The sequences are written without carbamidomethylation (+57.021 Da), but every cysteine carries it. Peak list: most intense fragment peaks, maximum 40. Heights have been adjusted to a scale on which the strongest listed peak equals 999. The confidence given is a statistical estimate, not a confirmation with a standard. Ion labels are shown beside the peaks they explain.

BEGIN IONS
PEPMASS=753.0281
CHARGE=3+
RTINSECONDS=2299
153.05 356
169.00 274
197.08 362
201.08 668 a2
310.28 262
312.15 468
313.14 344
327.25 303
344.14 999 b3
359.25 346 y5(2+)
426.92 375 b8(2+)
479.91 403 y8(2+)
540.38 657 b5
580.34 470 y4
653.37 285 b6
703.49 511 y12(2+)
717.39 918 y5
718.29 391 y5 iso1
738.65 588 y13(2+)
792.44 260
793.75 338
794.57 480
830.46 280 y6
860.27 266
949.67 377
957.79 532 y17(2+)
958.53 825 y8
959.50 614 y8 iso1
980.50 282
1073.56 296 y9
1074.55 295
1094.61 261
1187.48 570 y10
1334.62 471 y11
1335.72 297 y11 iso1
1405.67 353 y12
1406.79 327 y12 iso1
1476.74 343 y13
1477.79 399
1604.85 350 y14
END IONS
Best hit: PMDPVIQAAFNDGAIHEFER [confident]
Modified residues: none
Chemical formula: C100H149N27O31S
Theoretical neutral mass: 2256.0634 Da
Precursor mass error: -0.4 ppm
Matched intensity: 69%
Bonds covered: 12 of 19
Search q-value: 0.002
Neutral mass: 2256.062 Da
Cleavage: one end was not made by the enzyme

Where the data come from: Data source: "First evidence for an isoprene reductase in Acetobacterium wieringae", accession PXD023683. The sample: organism: enrichment culture (Acetobacterium wieringae and Comamonas sp.); material: cells; medium: H2/bicarbonate minimal medium; treatment: isoprene; time: 10 days. Digestion of the proteins employed trypsin. Which instrument and fragmentation? Orbitrap Fusion Lumos and HCD. Fragment m/z values are accurate only to about 0.5.